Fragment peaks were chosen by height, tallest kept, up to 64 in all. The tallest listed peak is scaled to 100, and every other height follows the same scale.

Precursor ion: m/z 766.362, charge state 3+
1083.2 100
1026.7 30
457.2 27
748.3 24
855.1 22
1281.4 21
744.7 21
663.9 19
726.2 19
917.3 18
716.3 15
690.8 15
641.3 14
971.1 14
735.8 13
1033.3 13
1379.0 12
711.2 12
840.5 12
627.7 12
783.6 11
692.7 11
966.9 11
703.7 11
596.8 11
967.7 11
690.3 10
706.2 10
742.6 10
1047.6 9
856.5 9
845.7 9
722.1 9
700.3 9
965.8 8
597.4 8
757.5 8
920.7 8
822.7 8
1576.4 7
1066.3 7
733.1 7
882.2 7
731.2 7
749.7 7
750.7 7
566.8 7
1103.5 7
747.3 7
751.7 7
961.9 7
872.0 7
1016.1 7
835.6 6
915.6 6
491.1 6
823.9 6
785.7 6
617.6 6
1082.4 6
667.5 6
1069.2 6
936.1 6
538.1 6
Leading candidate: NDAGVPVGDTPEEVADDIEELL (weak)
Measured neutral mass: 2296.064 Da
Labelled peaks:
- 1083.2: b21(2+)
- 1026.7: b20(2+)
- 457.2: b5
- 1281.4: b13
- 726.2: b15(2+)
- 917.3: y8
- 690.8: b14(2+)
- 641.3: b13(2+)
- 783.6: b16(2+)
- 731.2: y6

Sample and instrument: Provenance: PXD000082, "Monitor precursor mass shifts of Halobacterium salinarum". The study's record names Halobacterium salinarum and Homo sapiens. The sample: strain: NRC-1; material: gas vesicle-depleted cell lysate; medium: complex Halobacterium medium with trace metals (CM+). The sample was digested using trypsin. For these measurements the instrument was LTQ Orbitrap and fragmentation was done by CID. Fragment m/z values are accurate only to about 0.5.